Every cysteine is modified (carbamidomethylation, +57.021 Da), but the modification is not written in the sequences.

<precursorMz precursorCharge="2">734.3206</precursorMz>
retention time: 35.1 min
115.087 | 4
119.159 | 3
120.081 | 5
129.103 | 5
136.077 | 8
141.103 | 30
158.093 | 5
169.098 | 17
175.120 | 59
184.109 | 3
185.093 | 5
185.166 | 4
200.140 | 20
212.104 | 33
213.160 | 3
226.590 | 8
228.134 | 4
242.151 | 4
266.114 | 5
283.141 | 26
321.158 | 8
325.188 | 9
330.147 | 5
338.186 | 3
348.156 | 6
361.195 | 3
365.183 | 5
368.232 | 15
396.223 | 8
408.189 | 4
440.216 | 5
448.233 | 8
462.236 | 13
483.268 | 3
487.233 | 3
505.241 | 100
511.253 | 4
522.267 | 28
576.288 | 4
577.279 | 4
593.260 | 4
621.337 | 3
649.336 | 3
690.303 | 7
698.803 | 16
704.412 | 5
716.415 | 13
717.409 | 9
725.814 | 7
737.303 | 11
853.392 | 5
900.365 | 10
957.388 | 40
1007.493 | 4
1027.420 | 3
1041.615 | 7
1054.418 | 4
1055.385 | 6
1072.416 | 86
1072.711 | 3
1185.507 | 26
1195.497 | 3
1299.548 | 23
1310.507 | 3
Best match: APNLN[Deamidated]GYCESWR
Conf.: confident
PTMs: deamidation on N5 | Formula: C63H90N18O21S | Theoretical neutral mass: 1466.6249 Da | Precursor mass error: +1.2 ppm | Bonds covered: 11 of 11 | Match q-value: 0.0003 | Neutral mass: 1466.627 Da | Order taken from the database: none
Fragment ions: 136.08 Imm-Y, 141.10 a2, 158.09 y1-NH3, 169.10 b2, 175.12 y1, 184.11 PN-CO internal, 200.14 NL-CO internal, 212.10 PN internal, 228.13 NL internal, 266.11 b3-NH3, 283.14 b3, 325.19 PNL internal, 361.20 y2, 368.23 a4, 396.22 b4, 440.22 PNLN[Deamidated] internal, 448.23 y3, 511.25 b5, 577.28 y4, 593.26 y9++, 698.80 y11++, 725.81 prec-NH3++, 737.30 y5, 900.37 y6, 957.39 y7, 1054.42 y8-H2O, 1055.39 y8-NH3, 1072.42 y8, 1185.51 y9, 1299.55 y10

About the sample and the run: Species: Arabidopsis thaliana. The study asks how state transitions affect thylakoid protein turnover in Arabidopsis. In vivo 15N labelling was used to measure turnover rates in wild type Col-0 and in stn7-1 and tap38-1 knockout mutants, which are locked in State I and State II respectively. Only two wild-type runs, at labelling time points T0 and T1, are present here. Sample conditions: strain: Col-0; genotype: wild type; treatment: 15N metabolic labelling. Proteins were cut into peptides with trypsin. Fragmentation by HCD; spectra measured on Orbitrap Exploris 240.